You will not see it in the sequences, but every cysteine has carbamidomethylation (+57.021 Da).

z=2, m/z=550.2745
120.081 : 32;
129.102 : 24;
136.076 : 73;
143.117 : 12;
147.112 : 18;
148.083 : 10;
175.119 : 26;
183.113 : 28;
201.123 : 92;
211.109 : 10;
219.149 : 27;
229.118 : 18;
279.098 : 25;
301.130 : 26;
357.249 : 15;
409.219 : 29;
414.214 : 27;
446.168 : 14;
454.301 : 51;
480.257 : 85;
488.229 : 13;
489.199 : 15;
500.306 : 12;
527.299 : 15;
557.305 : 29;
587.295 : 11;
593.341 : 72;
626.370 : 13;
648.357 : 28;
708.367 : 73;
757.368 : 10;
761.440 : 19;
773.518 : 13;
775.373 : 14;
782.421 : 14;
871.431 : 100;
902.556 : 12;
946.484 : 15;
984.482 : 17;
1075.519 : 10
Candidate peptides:
  EVYDIAFSR (99%)
Chemical formula: C50H74N12O16 | Theoretical neutral mass: 1098.5346 Da | Error: -0.1 ppm | Backbone bonds with an ion: 6 of 8 | Protein's organism: Homo sapiens | Measured neutral mass: 1098.534 Da | Order taken from the database: E1-V2, F7-S8
Labelled peaks: 175.12 -> y1; 409.22 -> y3; 480.26 -> y4; 593.34 -> y5; 708.37 -> y6; 871.43 -> y7; 229.12 -> b2; 211.11 -> b2-H2O; 489.20 -> b4-H2O; 201.12 -> a2; 279.10 -> internal-YD; 120.08 -> imm(F); 136.08 -> imm(Y)
Likely interfering peptide: YHILVEGDGIPPPIK/3 at m/z 549.98, with 147.11 -> y1; 301.13 -> b2; 357.25 -> y3; 414.21 -> b3; 454.30 -> y4; 527.30 -> b4; 626.37 -> b5; 984.48 -> b9

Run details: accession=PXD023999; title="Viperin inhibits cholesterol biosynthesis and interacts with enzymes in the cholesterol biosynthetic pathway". This one is from Homo sapiens. The study asks how the antiviral protein viperin affects cholesterol biosynthesis and which proteins it binds. FLAG-tagged viperin or empty vector was expressed in HEK293T cells, and anti-FLAG immunoprecipitates were analysed by label-free proteomics in triplicate to define the viperin interactome. Recorded for this sample: strain: HEK293T; material: cells; genotype: 3x-FLAG-viperin overexpression; treatment: anti-FLAG pull-down; extract: anti-FLAG immunoprecipitation. Digestion protease: trypsin. Instrument: Orbitrap Fusion; fragmentation: HCD.